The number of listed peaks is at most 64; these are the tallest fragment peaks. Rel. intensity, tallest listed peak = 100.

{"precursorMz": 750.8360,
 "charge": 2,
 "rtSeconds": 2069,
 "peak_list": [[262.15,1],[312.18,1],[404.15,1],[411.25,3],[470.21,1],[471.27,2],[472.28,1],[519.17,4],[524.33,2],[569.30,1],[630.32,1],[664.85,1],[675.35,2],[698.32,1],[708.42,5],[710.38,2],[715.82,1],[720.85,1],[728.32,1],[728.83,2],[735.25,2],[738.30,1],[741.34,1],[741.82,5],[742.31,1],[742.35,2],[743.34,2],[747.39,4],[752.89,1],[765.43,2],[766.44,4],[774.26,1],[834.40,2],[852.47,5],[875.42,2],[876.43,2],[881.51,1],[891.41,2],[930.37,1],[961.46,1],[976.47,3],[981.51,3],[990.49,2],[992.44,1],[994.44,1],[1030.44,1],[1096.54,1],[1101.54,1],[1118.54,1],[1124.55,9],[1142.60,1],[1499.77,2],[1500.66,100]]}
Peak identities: y5 = 747.39 | y6 = 876.43 | y8 = 1124.55 | precursor-H2O++ = 741.82 | precursor-NH3++ = 742.31 | precursor = 1500.66
Match: C(+71.04)SDFTEEIC(+71.04)RR
P(correct): 90%
PTMs: propionamide on C1 and propionamide on C9 | Formula: C60H97N19O22S2 | Organism: Homo sapiens | Precursor neutral mass: 1499.657 Da

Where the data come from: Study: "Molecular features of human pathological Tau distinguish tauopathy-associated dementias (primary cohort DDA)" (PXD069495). The biological material was derived from Homo sapiens. The sample: material: cerebral cortex; clinical group: Alzheimer disease; extract: sarkosyl-insoluble fraction. Cleaved with trypsin. The peptides were measured on timsTOF Pro.